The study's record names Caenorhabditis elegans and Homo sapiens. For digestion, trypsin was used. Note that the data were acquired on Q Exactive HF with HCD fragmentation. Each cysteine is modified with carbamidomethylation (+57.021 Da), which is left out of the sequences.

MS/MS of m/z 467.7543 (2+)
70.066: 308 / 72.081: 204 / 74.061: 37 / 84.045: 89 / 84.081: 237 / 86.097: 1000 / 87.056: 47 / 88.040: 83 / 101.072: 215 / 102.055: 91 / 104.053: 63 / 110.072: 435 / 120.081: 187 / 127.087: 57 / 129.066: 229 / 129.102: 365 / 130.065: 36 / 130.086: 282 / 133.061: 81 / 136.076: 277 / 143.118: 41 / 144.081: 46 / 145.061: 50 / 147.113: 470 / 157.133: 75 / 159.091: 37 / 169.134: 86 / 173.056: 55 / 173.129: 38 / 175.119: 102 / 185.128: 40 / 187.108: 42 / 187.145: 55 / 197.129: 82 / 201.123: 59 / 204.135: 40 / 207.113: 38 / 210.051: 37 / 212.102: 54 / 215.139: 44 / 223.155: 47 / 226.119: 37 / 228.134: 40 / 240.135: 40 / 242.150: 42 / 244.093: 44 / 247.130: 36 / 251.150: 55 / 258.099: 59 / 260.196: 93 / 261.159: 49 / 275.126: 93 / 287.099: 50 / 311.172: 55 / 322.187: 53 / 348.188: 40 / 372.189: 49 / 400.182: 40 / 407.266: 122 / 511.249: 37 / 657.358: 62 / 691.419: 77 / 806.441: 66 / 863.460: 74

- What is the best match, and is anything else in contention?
  AGN[Deamidated]GNIFIK
Assignment confidence: 0.99

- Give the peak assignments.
  imm. K-NH3 (84.081), imm. L/I (86.097), imm. N (87.056), a2 (101.072), imm. F (120.081), b2 (129.066), y1-H2O (129.102), y1-NH3 (130.086), y1 (147.113), b3 (244.093), y2 (260.196), internal N[Deamidated]GN (287.099), internal N[Deamidated]GNI (400.182), y3 (407.266), y6 (691.419), y7 (806.441), y8 (863.460)

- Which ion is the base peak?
  The ion observed at m/z 86.097 is imm. L/I. It represents the immonium ion of leucine or isoleucine.

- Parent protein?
  Polyadenylate-binding protein (pab-2, Q19579, Caenorhabditis elegans), residues 142 to 150.

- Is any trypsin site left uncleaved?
  The peptide contains none.

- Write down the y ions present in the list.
  y1, y2, y3, y6, y7 and y8.